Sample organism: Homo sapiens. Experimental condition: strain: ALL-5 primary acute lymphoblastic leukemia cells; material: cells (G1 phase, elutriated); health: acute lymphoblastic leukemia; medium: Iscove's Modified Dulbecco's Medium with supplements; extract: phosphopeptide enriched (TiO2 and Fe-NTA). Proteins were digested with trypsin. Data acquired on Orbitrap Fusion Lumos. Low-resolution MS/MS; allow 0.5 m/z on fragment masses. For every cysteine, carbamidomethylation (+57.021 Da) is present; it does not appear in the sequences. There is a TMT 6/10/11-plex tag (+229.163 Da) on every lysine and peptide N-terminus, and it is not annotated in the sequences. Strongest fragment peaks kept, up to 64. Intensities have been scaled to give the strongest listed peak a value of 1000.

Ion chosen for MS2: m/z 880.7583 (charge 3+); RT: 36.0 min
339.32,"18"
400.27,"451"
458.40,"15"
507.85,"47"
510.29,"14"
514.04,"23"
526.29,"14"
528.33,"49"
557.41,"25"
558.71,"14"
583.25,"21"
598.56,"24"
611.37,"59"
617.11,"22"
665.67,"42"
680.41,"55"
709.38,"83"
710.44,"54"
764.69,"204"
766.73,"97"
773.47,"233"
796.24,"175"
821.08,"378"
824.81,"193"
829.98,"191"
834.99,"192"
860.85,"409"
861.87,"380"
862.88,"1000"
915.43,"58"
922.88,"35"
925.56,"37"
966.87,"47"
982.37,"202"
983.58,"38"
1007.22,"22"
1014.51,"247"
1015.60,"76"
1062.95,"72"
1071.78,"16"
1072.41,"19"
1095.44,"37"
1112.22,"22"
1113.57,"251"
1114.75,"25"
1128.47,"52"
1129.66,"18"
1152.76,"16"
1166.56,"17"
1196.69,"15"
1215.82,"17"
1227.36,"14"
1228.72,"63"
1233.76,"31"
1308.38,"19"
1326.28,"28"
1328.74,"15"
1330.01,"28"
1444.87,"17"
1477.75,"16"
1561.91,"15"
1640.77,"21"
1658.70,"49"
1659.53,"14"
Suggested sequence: ENLTDLVVDTDTLGEST(ph)QPQR
Estimated confidence: moderate, 80%
Also possible: ENLTDLVVDTDTLGES(ph)TQPQR (very weak, 20%)
The peaks do not settle the modification site.
Taxon: Homo sapiens
Observed mass: 2639.253 Da
Fragment annotation (top candidate):
| m/z | ion |
|---|---|
| 400.27 | y3 |
| 821.08 | b13-H2O^2+ |
| 1113.57 | b8 |
| 1014.51 | b7 |
| 773.47 | b12^2+ |
| 982.37 | y8 |
| 829.98 | b13^2+ |
| 796.24 | y6 |
| 709.38 | y5 |
| 1015.60 | b7 isotope |
| 1228.72 | b9 |
| 611.37 | y5-H3PO4 |
| 915.43 | b6 |
| 528.33 | y4 |
| 1658.70 | b13 |
| 665.67 | b10^2+ |
| 925.56 | y7 |
| 1095.44 | y9 |
| 922.88 | b15^2+ |
| 1233.76 | b20^2+ |
| 1114.75 | b8 isotope |
| 1112.22 | b18-H2O^2+ |
| 1640.77 | b13-H2O |
| 1659.53 | b13 isotope |